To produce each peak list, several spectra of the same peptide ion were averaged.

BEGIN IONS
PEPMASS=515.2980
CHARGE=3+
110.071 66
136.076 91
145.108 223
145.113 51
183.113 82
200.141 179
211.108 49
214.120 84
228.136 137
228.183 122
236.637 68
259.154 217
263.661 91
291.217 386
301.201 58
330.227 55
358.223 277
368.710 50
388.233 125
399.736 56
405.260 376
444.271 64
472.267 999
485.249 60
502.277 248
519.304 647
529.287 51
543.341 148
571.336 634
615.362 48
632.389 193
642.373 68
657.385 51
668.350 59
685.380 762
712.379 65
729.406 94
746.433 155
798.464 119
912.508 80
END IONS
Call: [+144.1021]-NVNVNININNK[+144.1021]
Confidence: secure
PTMs: an iTRAQ 4-plex tag on the N-terminus and an iTRAQ 4-plex tag on K11
Calculated monoisotopic mass: 1542.8722 Da
Bonds covered: 10 of 10
Peak labels:
291.217 → y1
405.260 → y2
519.304 → y3
632.389 → y4
746.433 → y5
259.154 → b1
358.223 → b2
472.267 → b3
571.336 → b4
685.380 → b5
798.464 → b6
912.508 → b7
388.233 → y2-NH3
502.277 → y3-NH3
615.362 → y4-NH3
729.406 → y5-NH3
668.350 → b5-NH3
330.227 → a2
444.271 → a3
543.341 → a4
657.385 → a5
200.141 → int. NI-CO
214.120 → int. VN
228.136 → int. NI
145.108 → tag ion

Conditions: Sample species: Plasmodium falciparum. Fragmented by HCD.